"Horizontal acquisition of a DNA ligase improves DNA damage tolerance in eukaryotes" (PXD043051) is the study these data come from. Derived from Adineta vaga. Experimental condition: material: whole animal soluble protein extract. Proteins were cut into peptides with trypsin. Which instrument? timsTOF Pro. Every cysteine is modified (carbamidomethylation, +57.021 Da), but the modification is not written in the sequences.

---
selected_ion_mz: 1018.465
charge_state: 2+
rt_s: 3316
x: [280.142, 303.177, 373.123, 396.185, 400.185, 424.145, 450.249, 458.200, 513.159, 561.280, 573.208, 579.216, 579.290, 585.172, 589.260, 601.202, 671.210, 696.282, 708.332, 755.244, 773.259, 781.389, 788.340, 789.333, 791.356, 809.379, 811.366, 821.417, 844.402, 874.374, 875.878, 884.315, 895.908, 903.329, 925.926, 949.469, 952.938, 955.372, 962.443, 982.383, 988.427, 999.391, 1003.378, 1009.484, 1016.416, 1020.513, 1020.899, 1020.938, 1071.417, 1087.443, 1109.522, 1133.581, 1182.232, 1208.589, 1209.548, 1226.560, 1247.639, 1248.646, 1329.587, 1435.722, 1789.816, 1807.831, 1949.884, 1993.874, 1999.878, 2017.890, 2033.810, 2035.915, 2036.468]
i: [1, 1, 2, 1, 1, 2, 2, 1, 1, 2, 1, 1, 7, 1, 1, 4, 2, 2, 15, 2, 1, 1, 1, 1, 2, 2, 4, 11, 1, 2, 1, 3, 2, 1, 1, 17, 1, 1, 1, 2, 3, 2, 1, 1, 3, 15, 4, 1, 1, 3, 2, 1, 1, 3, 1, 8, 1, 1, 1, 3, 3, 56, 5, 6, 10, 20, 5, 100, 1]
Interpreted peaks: 303.177 y2, 424.145 b4-NH3, 450.249 y3, 561.280 y4-H2O, 573.208 a5, 579.290 y4, 601.202 b5, 671.210 b6-NH3, 708.332 y5, 821.417 y6, 895.908 y15-NH3++, 903.329 b8, 949.469 y7, 952.938 y16-NH3++, 999.391 b9-NH3, 1016.416 b9, 1020.513 y8, 1087.443 b10, 1247.639 y10, 1248.646 y10 isotope, 1435.722 y12, 1789.816 y15-H2O, 1807.831 y15, 2035.915 p
Possible peptides:
1. NNPDCSTNLAQLEEFQR | 99%
Calculated mass: 2034.9065 Da; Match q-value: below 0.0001; Measured neutral mass: 2034.915 Da; Stretches of unproven order: P3-C5, S6-T7, Q16-R17